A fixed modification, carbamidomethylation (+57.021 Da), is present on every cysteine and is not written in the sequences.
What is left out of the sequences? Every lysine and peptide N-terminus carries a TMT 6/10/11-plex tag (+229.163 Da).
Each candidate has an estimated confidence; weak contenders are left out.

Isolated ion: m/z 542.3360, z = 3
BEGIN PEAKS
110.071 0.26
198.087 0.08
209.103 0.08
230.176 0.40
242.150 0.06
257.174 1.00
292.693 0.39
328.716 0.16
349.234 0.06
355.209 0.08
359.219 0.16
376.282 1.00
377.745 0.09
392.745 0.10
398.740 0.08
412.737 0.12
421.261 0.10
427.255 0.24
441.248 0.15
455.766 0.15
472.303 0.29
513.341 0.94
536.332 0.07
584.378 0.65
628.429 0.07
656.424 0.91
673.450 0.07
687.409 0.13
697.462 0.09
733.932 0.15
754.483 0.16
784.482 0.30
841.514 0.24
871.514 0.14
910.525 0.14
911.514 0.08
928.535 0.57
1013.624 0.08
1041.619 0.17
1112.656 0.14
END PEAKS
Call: ELALQSGLAHK (confidence 99%)
PTMs: only the fixed ones
Elemental formula: C67[13C]8H127N17[15N]2O20
Theoretical neutral mass: 1623.9714 Da
Share of listed intensity explained: 81%
From protein: Pyruvate kinase I (pykF, P0AD62)
Neutral mass: 1623.986 Da
Order not fixed by the main ion series: A3-L4
Labelled peaks: 376.282 = y1 | 513.341 = y2 | 257.174 = y2²⁺ | 584.378 = y3 | 292.693 = y3²⁺ | 697.462 = y4 | 349.234 = y4²⁺ | 754.483 = y5 | 377.745 = y5²⁺ | 841.514 = y6 | 421.261 = y6²⁺ | 359.219 = b1 | 472.303 = b2 | 656.424 = b4 | 784.482 = b5 | 871.514 = b6 | 928.535 = b7 | 1041.619 = b8 | 1112.656 = b9 | 910.525 = b7-H2O | 911.514 = b7-NH3 | 628.429 = a4 | 1013.624 = a8 | 536.332 = prec-H2O³⁺ | 209.103 = internal-AH | 242.150 = internal-LQ | 110.071 = H immonium

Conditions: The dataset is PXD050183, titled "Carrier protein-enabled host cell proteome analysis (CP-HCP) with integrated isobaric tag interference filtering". The sample material stems from Escherichia coli. Experimental condition: strain: DH5-alpha; material: cell lysate digest; medium: LB broth. The peptides result from digestion with trypsin. The spectra come from Orbitrap Fusion, and fragmentation was by HCD.